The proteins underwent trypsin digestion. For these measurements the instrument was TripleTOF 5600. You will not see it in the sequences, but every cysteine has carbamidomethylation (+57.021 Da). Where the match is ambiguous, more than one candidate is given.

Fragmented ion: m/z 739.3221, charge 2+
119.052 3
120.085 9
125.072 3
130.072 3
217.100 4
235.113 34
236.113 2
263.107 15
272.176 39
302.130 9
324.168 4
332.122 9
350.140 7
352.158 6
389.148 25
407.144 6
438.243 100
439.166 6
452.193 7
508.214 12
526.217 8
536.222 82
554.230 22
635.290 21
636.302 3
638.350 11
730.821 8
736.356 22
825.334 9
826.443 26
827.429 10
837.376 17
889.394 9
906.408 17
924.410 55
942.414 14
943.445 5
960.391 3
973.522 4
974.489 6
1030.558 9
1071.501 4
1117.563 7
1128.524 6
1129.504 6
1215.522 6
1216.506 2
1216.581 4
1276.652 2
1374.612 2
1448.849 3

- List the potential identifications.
  DFSGFSTTVPS[Phospho]PR
Probability: 0.99

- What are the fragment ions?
  272.176 y2, 439.166 y3, 536.222 y4, 635.290 y5, 837.376 y7, 924.410 y8, 1071.501 y9, 1128.524 y10, 1215.522 y11, 263.107 b2, 350.140 b3, 554.230 b5, 942.414 b9, 438.243 y4-98, 638.350 y6-98, 826.443 y8-98, 906.408 y8-18, 973.522 y9-98, 1117.563 y11-98, 332.122 b3-18, 389.148 b4-18, 825.334 b8-18, 730.821 precursor-17^2

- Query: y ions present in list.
  y2, y3, y4, y5, y7, y8, y9, y10 and y11.

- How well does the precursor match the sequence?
  The calculated m/z comes out at 739.3216, for an error of +0.7 ppm.

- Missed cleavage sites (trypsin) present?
  No missed sites.

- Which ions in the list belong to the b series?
  b2, b3, b5 and b9.